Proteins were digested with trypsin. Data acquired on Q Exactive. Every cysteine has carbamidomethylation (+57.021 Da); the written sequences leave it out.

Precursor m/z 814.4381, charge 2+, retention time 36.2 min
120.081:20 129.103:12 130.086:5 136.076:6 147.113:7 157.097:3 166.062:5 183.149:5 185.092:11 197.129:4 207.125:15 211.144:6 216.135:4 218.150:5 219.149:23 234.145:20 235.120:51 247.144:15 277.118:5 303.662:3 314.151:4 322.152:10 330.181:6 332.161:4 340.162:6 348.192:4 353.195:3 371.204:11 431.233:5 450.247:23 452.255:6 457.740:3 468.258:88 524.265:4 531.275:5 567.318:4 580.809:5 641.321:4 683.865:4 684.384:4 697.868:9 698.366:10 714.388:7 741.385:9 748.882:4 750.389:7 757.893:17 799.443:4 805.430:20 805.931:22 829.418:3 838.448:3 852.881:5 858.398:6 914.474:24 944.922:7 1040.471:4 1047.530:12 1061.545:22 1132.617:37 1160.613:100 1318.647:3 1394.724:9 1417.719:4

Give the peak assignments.
120.081 = imm(F); 129.103 = y1-H2O; 130.086 = y1-NH3; 147.113 = y1; 183.149 = a2; 197.129 = PV internal; 207.125 = PH-CO internal; 211.144 = b2; 216.135 = y2-H2O; 219.149 = FV-CO internal; 234.145 = y2; 235.120 = PH internal; 247.144 = FV internal; 322.152 = PHS internal; 353.195 = y3-H2O; 371.204 = y3; 450.247 = y4-H2O; 457.740 = b8 2+; 468.258 = y4; 531.275 = b9 2+; 580.809 = b10 2+; 697.868 = b12 2+; 698.366 = b12 2+ M+1; 714.388 = y6; 741.385 = b13 2+; 748.882 = y13-H2O 2+; 757.893 = y13 2+; 799.443 = b7; 805.430 = precursor-H2O 2+; 805.931 = precursor-H2O 2+ M+1; 829.418 = y7; 914.474 = b8; 1061.545 = b9; 1132.617 = a10; 1160.613 = b10; 1318.647 = y11; 1394.724 = b12; 1417.719 = y12

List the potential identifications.
  IPVAFRDDFVPHSK (99%)

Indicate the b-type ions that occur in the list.
b2, b7, b8, b9, b10, b12 and b13.